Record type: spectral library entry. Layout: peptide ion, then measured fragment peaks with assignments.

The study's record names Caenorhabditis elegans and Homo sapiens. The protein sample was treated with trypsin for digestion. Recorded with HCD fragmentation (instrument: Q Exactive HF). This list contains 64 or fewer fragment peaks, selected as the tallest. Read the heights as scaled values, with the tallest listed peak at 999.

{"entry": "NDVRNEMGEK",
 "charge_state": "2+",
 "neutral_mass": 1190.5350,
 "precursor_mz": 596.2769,
 "peakList": [[84.045, 80, "Imm-E-H2O"], [84.081, 560, "Imm-K-NH3"], [86.097, 142], [87.056, 72, "a1"], [88.040, 62, "Imm-D"], [99.092, 64], [101.071, 81], [102.056, 180, "Imm-E"], [104.053, 95, "Imm-M"], [110.072, 261], [112.087, 60, "Imm-R-NH3"], [129.102, 813, "y1-H2O"], [130.087, 540, "y1-NH3"], [143.118, 138], [147.113, 999, "y1"], [158.092, 89], [159.100, 71], [169.097, 230], [171.113, 95], [175.119, 358], [187.071, 82], [187.108, 59], [218.149, 73], [230.077, 132, "b2"], [240.134, 113], [244.167, 131], [246.182, 70], [248.161, 69], [258.144, 199, "y2-H2O"], [258.169, 65], [266.149, 137], [272.171, 65], [274.188, 59], [276.155, 96, "y2"], [282.181, 119], [315.203, 74], [333.177, 209, "y3"], [351.240, 181], [379.234, 406], [385.207, 71], [398.213, 85], [428.288, 168], [439.254, 110], [441.267, 88], [450.272, 286], [464.215, 165, "y4"], [472.735, 75, "y8-H2O^2"], [481.740, 806, "y8^2"], [499.258, 82, "int VRNE"], [532.252, 259], [562.300, 137], [578.283, 119], [587.269, 90, "p-H2O^2"], [587.764, 127, "p-NH3^2"], [659.309, 67], [700.334, 57, "a6"], [707.302, 61, "y6"], [728.332, 215, "b6"], [788.372, 76], [816.365, 116], [859.369, 84, "b7"], [916.391, 142, "b8"], [1017.439, 116, "a9"], [1045.433, 220, "b9"]]}
Estimated confidence: 99%

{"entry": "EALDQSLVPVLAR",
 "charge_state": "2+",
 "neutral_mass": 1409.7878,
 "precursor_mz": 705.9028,
 "peakList": [[101.072, 64, "Imm-Q"], [102.056, 42, "a1"], [110.072, 121], [120.081, 153], [129.103, 103], [130.086, 69], [133.061, 44], [136.076, 176], [147.113, 117], [155.082, 68], [157.134, 38, "int AL-CO"], [159.076, 29], [169.098, 37], [169.133, 29, "int VP-CO"], [173.092, 188, "a2"], [173.129, 48], [175.119, 200, "y1"], [183.077, 124, "b2-H2O"], [183.113, 38], [183.149, 249], [185.092, 32], [185.129, 54, "int AL"], [185.166, 27], [187.108, 42], [197.129, 54, "int VP"], [201.087, 429, "b2"], [201.121, 85], [211.144, 95], [216.098, 46, "int QS"], [229.118, 129, "int LD"], [244.093, 129, "int DQ"], [246.157, 69, "y2"], [268.165, 61], [296.161, 112, "b3-H2O"], [300.155, 59, "int ALD"], [310.176, 84], [310.214, 39, "int LVP"], [311.175, 38], [313.115, 56, "int DQS-H2O"], [314.172, 45, "b3"], [331.125, 43, "int DQS"], [342.213, 34, "y3-NH3"], [357.178, 58, "int LDQ"], [359.239, 53, "y3"], [365.181, 68], [383.188, 47], [409.171, 29], [411.184, 100, "b4-H2O"], [426.200, 56], [428.209, 33], [429.196, 52, "b4"], [482.799, 45, "y9-H2O^2"], [538.341, 74, "y5-NH3"], [555.362, 999, "y5"], [608.267, 66], [626.279, 60, "b6-H2O"], [654.431, 368, "y6"], [767.515, 283, "y7"], [798.415, 30], [854.547, 500, "y8"], [965.586, 92, "y9-NH3"], [982.608, 220, "y9"], [1097.633, 297, "y10"], [1210.724, 42, "y11"]]}
Estimated confidence: 99%

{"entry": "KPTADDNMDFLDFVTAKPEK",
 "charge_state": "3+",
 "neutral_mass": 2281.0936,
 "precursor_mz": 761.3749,
 "peakList": [[171.149, 93], [199.108, 76, "int PT"], [200.140, 199, "int AK"], [201.123, 108, "int VT"], [219.149, 137, "int FV-CO"], [226.155, 160, "b2"], [227.103, 150, "int PE"], [229.118, 209, "int LD"], [233.165, 617], [234.145, 143], [235.108, 234, "int DF-CO"], [247.076, 79, "int MD"], [247.144, 83, "int FV"], [261.160, 614], [263.102, 228, "int DF"], [276.156, 64, "y2"], [300.155, 102], [301.188, 118, "int TAK"], [330.181, 88, "int FVT-H2O"], [333.211, 79], [337.195, 74, "y6^2"], [342.203, 181], [348.192, 69, "int FVT"], [355.198, 108, "y3-H2O"], [362.171, 65, "int DFV"], [373.208, 999, "y3"], [376.187, 300, "int DFL"], [385.172, 67, "int PTAD"], [404.250, 130], [445.206, 117], [447.220, 77], [463.218, 82, "int DFVT"], [475.286, 68], [486.194, 64, "b9-NH3^2"], [489.273, 187], [494.706, 189, "b9^2"], [498.230, 71], [501.303, 264, "y4"], [513.271, 79, "b5"], [516.244, 197], [568.239, 78, "b10^2"], [572.342, 190, "y5"], [628.292, 105, "b6"], [673.390, 747, "y6"], [682.297, 70, "b12^2"], [742.336, 323, "b7"], [743.321, 85], [772.456, 333, "y7"], [848.449, 270], [849.451, 332], [860.301, 89], [873.381, 133, "b8"], [919.502, 370], [970.393, 81, "b9-H2O"], [971.377, 128, "b9-NH3"], [988.406, 714, "b9"], [1033.570, 105], [1034.553, 451, "y9"], [1135.473, 443, "b10"], [1147.625, 182, "y10"], [1148.609, 250], [1261.679, 112], [1324.669, 94], [1363.580, 244, "b12"]]}
Estimated confidence: 99%